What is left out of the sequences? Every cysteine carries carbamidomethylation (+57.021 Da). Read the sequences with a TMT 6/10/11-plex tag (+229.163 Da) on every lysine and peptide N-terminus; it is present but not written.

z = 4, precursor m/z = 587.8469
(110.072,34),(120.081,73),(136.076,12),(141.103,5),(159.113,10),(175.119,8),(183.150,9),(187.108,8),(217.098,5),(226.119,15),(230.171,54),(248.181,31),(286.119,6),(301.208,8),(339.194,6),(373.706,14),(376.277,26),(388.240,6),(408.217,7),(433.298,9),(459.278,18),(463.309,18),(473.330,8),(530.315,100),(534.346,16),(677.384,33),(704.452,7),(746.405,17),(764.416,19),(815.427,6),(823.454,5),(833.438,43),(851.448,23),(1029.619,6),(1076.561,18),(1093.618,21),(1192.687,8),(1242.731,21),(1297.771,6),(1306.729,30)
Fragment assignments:
- y1, 376.277
- y2, 463.309
- y3, 534.346
- y5, 704.452
- b5, 1093.618
- b6, 1192.687
- b7, 1306.729
- b5-CH4SO, 1029.619
- b7-CH4SO, 1242.731
- tag ion, 230.171
Top candidate: M[Oxidation]LDMKVNPIQGLASK, 65% or MLDM[Oxidation]KVNPIQGLASK, 30%
Same sequence; the site is what is uncertain.
Source protein: Cytochrome c oxidase subunit 4 isoform 1, mitochondrial (COX4I1, P13073)
Residues: 145-159
Organism: Homo sapiens

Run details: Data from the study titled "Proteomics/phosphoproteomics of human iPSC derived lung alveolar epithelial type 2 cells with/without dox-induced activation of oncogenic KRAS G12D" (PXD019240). Sampled organism(s): Homo sapiens. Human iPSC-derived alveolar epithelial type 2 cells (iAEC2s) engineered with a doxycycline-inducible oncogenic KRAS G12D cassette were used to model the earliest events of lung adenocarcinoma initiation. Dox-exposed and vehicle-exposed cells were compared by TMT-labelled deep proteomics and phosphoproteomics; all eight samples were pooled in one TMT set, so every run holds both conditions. Proteolysis: trypsin. Spectrometer: Q Exactive HF-X. These are deconvoluted peaks, so an ion of higher charge, the precursor included, can appear at its 1+ m/z.